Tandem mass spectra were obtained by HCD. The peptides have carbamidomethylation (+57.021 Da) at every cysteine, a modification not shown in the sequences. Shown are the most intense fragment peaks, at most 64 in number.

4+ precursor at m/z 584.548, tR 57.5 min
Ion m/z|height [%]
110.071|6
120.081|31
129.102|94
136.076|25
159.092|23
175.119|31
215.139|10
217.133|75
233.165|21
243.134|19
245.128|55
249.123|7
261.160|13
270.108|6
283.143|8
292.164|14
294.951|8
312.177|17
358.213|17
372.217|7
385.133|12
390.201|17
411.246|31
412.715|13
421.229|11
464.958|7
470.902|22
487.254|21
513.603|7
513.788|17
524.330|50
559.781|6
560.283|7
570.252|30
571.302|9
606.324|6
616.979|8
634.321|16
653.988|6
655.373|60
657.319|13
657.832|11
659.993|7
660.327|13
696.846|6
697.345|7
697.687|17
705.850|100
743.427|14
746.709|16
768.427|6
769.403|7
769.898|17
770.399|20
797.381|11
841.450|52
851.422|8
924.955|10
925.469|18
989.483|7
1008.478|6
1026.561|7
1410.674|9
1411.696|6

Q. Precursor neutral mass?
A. 2334.163 Da, where the mass equals 4 times (m/z − 1.00728).

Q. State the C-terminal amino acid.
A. Arginine, written R.

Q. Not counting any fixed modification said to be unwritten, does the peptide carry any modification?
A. None.

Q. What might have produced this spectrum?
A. PFLEFYKPGDDGKWMLVHR, confident, 99%

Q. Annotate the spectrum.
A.
- 110.07: immonium H
- 120.08: immonium F
- 136.08: immonium Y
- 159.09: immonium W
- 175.12: y1
- 215.14: int LE-CO
- 217.13: a2
- 233.17: int FL-CO
- 243.13: int LE
- 245.13: b2
- 261.16: int FL
- 270.11: int PGD
- 292.16: int YK
- 312.18: y2
- 358.21: b3
- 385.13: int PGDD
- 390.20: int FLE
- 411.25: y3
- 412.72: y6-NH3^2
- 421.23: y6^2
- 470.90: y12^3
- 487.25: b4
- 513.60: y13^3
- 513.79: y8^2
- 524.33: y4
- 560.28: y18^4
- 570.25: int PGDDGK
- 571.30: y9^2
- 606.32: a5
- 616.98: y15^3
- 634.32: b5
- 655.37: y5
- 657.32: y11^2
- 659.99: y16^3
- 660.33: y16^3 isotope
- 696.85: y12-H2O^2
- 697.35: y12-NH3^2
- 697.69: y17^3
- 705.85: y12^2
- 746.71: y18^3
- 769.90: y13^2
- 770.40: y13^2 isotope
- 797.38: b6
- 841.45: y6
- 851.42: y14^2
- 924.96: y15^2
- 989.48: y16^2
- 1026.56: y8